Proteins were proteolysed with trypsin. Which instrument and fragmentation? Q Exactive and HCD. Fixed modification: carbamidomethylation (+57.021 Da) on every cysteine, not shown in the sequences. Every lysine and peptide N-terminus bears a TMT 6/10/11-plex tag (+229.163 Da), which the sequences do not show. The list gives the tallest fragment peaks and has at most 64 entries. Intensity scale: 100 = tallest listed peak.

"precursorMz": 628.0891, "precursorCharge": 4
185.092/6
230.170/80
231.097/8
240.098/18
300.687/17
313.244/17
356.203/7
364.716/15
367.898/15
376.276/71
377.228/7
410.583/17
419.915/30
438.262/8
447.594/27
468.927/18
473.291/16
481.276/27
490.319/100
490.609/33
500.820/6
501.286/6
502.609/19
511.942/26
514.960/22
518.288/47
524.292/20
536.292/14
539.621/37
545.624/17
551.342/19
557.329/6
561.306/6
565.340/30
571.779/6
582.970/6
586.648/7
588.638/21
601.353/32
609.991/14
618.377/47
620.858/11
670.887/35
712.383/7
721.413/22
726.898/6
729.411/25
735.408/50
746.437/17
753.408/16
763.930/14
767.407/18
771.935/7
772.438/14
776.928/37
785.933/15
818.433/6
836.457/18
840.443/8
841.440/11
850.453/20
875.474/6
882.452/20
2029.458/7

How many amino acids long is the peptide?
The peptide has 14 residues.

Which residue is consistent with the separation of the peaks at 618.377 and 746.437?
For a gap of 128.060, the match is glutamine (Q), with residue mass 128.059.

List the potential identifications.
RKQEEQM(ox)ETEQQNK
Posterior probability: 0.99

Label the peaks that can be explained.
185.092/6 unknown
230.170/80 whole tag
231.097/8 unknown
240.098/18 unknown
300.687/17 unknown
313.244/17 unknown
356.203/7 unknown
364.716/15 unknown
367.898/15 unknown
376.276/71 y1
377.228/7 b5³⁺
410.583/17 unknown
419.915/30 b6³⁺
438.262/8 unknown
447.594/27 unknown
468.927/18 b7³⁺
473.291/16 y2-NH3
481.276/27 unknown
490.319/100 y2
490.609/33 unknown
500.820/6 b4²⁺
501.286/6 unknown
502.609/19 unknown
511.942/26 b8³⁺
514.960/22 unknown
518.288/47 unknown
524.292/20 unknown
536.292/14 unknown
539.621/37 unknown
545.624/17 b9³⁺
551.342/19 unknown
557.329/6 unknown
561.306/6 unknown
565.340/30 b5²⁺
571.779/6 unknown
582.970/6 unknown
586.648/7 unknown
588.638/21 b10³⁺
601.353/32 y3-NH3
609.991/14 unknown
618.377/47 y3
620.858/11 b6-NH3²⁺
670.887/35 unknown
712.383/7 unknown
721.413/22 unknown
726.898/6 unknown
729.411/25 y4-NH3
735.408/50 unknown
746.437/17 y4
753.408/16 unknown
763.930/14 unknown
767.407/18 b8²⁺
771.935/7 unknown
772.438/14 unknown
776.928/37 unknown
785.933/15 unknown
818.433/6 unknown
836.457/18 unknown
840.443/8 unknown
841.440/11 unknown
850.453/20 unknown
875.474/6 y5
882.452/20 b10²⁺
2029.458/7 unknown

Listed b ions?
b4, b5, b6, b7, b8, b9 and b10.

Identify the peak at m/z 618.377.
At m/z 618.377: y3, corresponding to the last 3 residues (QNK), charge 1+.

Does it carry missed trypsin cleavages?
Uncut after R1 and K2; total 2.